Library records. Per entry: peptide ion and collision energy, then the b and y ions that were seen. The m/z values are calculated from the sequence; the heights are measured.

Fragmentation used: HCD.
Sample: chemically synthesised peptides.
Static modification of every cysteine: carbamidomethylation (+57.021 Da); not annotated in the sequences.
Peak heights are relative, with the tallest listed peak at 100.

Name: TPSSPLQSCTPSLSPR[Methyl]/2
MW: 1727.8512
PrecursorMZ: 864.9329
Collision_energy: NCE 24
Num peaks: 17
199.108 13 b2
286.187 28 y2
373.172 26 b4
373.219 29 y3
583.309 27 b6
670.388 45 y6
678.851 100 y12^2+
711.367 28 b7
722.367 45 y13^2+
765.883 29 y14^2+
771.436 15 y7
814.409 33 y15^2+
931.467 40 y8
1018.499 86 y9
1059.478 30 b10
1146.557 23 y10
1356.694 89 y12

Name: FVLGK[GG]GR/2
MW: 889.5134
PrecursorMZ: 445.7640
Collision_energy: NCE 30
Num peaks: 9
175.119 1 y1
232.140 3 y2
247.144 21 b2
322.696 8 y5^2+
372.230 2 y6^2+
474.278 3 y3
531.300 37 y4
644.384 100 y5
743.452 8 y6

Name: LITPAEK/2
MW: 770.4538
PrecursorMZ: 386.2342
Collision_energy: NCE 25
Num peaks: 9
147.113 2 y1
227.175 24 b2
273.150 4 y5^2+
276.155 5 y2
328.223 4 b3
347.193 5 y3
444.245 24 y4
545.293 100 y5
658.377 15 y6

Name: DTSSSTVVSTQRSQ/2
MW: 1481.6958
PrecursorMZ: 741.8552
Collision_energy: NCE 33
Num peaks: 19
147.076 10 y1
217.082 25 b2
234.108 3 y2
304.114 5 b3
390.210 10 y3
391.146 8 b4
478.178 2 b5
518.268 11 y4
579.226 3 b6
619.316 22 y5
678.294 4 b7
706.348 92 y6
805.416 100 y7
904.485 35 y8
1005.532 26 y9
1092.564 18 y10
1179.596 8 y11
1249.602 2 b12
1266.628 5 y12

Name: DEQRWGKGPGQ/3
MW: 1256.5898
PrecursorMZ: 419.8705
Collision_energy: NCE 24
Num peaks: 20
147.076 10 y1
204.098 3 y2
245.077 18 b2
265.122 5 b4^2+
301.151 2 y3
358.172 4 y4
365.188 1 y7^2+
373.135 1 b3
443.238 16 y8^2+
479.230 1 b8^2+
486.267 2 y5
507.267 100 y9^2+
527.757 2 b9^2+
529.237 7 b4
543.289 11 y6
556.268 13 b10^2+
571.789 10 y10^2+
715.316 2 b5
729.368 4 y7
772.337 2 b6

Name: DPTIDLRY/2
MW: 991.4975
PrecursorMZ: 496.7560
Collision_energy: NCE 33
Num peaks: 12
182.081 20 y1
213.087 20 b2
314.135 23 b3
338.182 7 y2
340.192 4 y5^2+
427.219 3 b4
439.243 21 y7^2+
451.266 99 y3
566.293 100 y4
679.377 55 y5
780.425 80 y6
877.478 4 y7

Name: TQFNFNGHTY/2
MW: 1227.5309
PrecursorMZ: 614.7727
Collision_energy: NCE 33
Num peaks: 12
182.081 10 y1
230.114 100 b2
283.129 13 y2
377.182 7 b3
420.188 18 y3
477.209 15 y4
491.225 2 b4
591.252 17 y5
638.293 2 b5
738.321 20 y6
852.363 22 y7
999.432 44 y8